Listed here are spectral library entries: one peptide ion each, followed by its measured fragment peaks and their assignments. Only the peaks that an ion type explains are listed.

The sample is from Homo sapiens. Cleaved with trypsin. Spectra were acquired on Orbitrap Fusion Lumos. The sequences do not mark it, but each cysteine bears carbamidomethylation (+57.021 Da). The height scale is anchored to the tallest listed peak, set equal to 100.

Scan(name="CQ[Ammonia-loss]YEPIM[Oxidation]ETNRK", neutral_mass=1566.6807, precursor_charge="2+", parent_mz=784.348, mz_array=[129.1023,136.0758,147.1129,183.1492,211.1441,244.0750,265.1182,272.0698,293.1130,303.2139,358.1794,390.1657,397.6941,407.1382,417.2568,418.1068,435.1331,454.2368,470.7641,487.2220,493.7574,494.2552,502.7633,518.3043,536.1792,547.1490,558.2795,564.1760,567.2856,647.3474,648.8168,661.2288,730.3848,752.3488,775.3394,775.8401,777.3631,794.3819,843.4690,907.4675,940.5212,986.5078,987.5011,1004.5195,1069.5645,1115.5520,1133.5624,1296.6270], intensity_array=[3,69,3,16,6,5,5,43,32,3,6,4,4,25,6,4,55,3,25,4,4,4,70,13,2,6,11,14,6,18,4,3,22,33,4,6,3,27,6,8,75,5,7,100,6,3,9,3], assignment=["y_1-18","immonium Y","y_1","internal PI-28","internal PI","a_2","internal YE-28","b_2","internal YE","y_2","internal PIM[Oxidation]","internal YEP","y_6^2+","a_3","y_3","b_3-17","b_3","y_7^2+","y_8-64^2+","internal EPIM[Oxidation]","y_8-18^2+","y_8-17^2+","y_8^2+","y_4","a_4","b_4-17","y_9-18^2+","b_4","y_9^2+","y_5","y_10^2+","b_5","y_6-64","parent-64^2+","parent-18^2+","parent-17^2+","y_6-17","y_6","y_7-64","y_7","y_8-64","y_8-18","y_8-17","y_8","y_9-64","y_9-18","y_9","y_10"])
Match confidence: strong

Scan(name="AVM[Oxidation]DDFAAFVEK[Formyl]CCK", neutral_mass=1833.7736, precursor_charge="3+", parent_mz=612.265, mz_array=[120.0806,129.1021,130.0855,143.1177,147.1127,171.1126,191.1171,219.1127,235.1062,263.0682,263.1021,268.1281,286.1380,307.1426,318.1463,378.0949,385.2066,426.1905,449.1633,467.1729,499.7245,548.2012,623.2626,695.2696,734.2953,748.2964,752.3054,766.3054,809.3450,819.3336,837.3424,851.3732,984.4092,998.4420,1069.4792], intensity_array=[100,8,5,16,12,12,5,6,5,4,6,7,5,15,4,8,5,7,4,30,5,9,42,16,15,4,99,22,4,5,39,61,9,27,11], assignment=["immonium F","y_1-18","y_1-17","a_2","y_1","b_2","internal FA-28","internal FA","internal DF-28","internal M[Oxidation]D","internal DF","internal EK[Formyl]-18","internal EK[Formyl]","y_2","b_3","internal M[Oxidation]DD","internal VEK[Formyl]","y_6^2+","y_3-18","y_3","y_7^2+","b_5","y_4","b_6","y_5-18","b_7-18","y_5","b_7","a_8","b_8-18","b_8","y_6","b_9","y_7","y_8"])
Match confidence: strong